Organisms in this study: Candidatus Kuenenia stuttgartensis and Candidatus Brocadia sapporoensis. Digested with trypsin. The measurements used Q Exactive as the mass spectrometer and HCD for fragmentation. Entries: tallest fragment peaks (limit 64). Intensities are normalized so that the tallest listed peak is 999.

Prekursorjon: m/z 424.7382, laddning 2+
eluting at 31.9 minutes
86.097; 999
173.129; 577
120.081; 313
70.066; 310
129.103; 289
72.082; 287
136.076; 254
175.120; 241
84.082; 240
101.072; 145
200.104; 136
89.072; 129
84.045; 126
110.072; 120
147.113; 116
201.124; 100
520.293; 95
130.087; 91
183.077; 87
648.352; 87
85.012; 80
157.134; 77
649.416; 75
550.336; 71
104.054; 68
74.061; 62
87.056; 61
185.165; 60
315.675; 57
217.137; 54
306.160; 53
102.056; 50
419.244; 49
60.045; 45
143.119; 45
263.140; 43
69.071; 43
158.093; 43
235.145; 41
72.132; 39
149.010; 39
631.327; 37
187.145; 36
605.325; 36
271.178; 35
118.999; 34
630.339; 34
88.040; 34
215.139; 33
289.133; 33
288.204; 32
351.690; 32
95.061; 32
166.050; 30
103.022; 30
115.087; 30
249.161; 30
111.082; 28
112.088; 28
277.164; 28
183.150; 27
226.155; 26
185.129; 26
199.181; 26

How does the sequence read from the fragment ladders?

In neutral form, the 2+ precursor at m/z 424.7382 has a mass of 847.462 Da.

y ions in order from the C-terminus, measured from water plus a proton (19.018):
y1 175.120: +156.102 = R
y2 306.160: +131.040 = M
y3 419.244: +113.084 = L/I
y4 520.293: +101.049 = T
y5 648.352: +128.059 = Q
From the last y ion to the whole peptide (MH+): 200.12 = possibly L/I + S, or T + V (order not shown)

Combined: {200.12}QTLMR. These steps give only the mass of each gap. I and L are not distinguished.

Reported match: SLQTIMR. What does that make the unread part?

SL accounts for the 200.12 gap (calc. 200.116).
Whole peptide: calculated 847.459 Da, measured 847.462.

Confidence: confident
Explained peaks: a1 (60.05) | immonium T (74.06) | immonium Q-NH3 (84.05) | immonium L/I (86.10) | immonium Q (101.07) | immonium M (104.05) | immonium R-NH3 (112.09) | y1-NH3 (158.09) | a2 (173.13) | y1 (175.12) | b2 (201.12) | y2-NH3 (289.13) | y2 (306.16) | y5-H2O^2 (315.68) | y3 (419.24) | y4 (520.29) | y5-H2O (630.34) | y5-NH3 (631.33) | y5 (648.35)